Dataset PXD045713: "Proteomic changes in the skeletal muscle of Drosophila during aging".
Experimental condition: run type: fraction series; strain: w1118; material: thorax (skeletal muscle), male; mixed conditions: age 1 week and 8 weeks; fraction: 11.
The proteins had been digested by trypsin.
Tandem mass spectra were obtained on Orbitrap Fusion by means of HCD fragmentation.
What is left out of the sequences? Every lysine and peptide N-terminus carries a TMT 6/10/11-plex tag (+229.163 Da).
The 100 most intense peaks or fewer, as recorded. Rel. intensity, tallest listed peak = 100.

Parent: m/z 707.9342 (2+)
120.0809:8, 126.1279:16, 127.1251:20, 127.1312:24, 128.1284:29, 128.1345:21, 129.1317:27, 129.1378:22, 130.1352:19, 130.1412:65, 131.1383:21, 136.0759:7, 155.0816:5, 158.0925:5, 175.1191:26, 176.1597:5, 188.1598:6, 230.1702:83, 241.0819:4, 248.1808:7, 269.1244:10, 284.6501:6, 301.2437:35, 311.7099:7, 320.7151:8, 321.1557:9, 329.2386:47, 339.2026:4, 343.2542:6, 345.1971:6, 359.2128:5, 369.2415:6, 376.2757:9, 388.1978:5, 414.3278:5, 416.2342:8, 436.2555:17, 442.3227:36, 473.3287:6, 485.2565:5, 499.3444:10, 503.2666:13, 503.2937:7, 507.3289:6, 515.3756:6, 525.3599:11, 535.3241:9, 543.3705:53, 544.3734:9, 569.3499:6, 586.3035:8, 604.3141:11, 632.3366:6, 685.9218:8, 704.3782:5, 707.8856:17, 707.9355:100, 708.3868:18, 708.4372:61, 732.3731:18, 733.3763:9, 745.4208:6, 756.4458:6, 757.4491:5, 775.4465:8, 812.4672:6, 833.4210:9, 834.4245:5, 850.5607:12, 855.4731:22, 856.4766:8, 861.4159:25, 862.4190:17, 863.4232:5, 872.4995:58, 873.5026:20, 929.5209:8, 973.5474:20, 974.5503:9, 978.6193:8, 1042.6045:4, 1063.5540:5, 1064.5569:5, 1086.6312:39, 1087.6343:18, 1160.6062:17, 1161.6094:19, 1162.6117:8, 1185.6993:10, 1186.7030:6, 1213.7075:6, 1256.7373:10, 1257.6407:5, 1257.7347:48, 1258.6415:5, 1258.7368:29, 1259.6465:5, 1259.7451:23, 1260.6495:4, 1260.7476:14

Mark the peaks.
175.1191 y1; 775.4465 y6; 872.4995 y7; 973.5474 y8; 1086.6312 y9; 329.2386 b1; 442.3227 b2; 543.3705 b3; 850.5607 b6; 978.6193 b7; 158.0925 y1-NH3; 321.1557 y2-NH3; 855.4731 y7-NH3; 525.3599 b3-H2O; 301.2437 a1; 414.3278 a2; 515.3756 a3; 707.9355 parent++; 339.2026 int PLQ; 436.2555 int PPLQ; 535.3241 int PPLQV; 136.0759 immonium Y; 230.1702 cleaved tag; 126.1279 reporter ion; 127.1251 reporter ion; 127.1312 reporter ion; 128.1284 reporter ion; 128.1345 reporter ion; 129.1317 reporter ion; 129.1378 reporter ion; 130.1352 reporter ion; 130.1412 reporter ion; 131.1383 reporter ion; 544.3734 b3 13C; 708.4372 parent++ 13C; 856.4766 y7-NH3 13C; 873.5026 y7 13C; 974.5503 y8 13C; 1087.6343 y9 13C

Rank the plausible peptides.
- VLTPPLQVYR (99%)

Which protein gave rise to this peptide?
Sulfhydryl oxidase (Qsox2, Q9VD61), residues 301 to 310.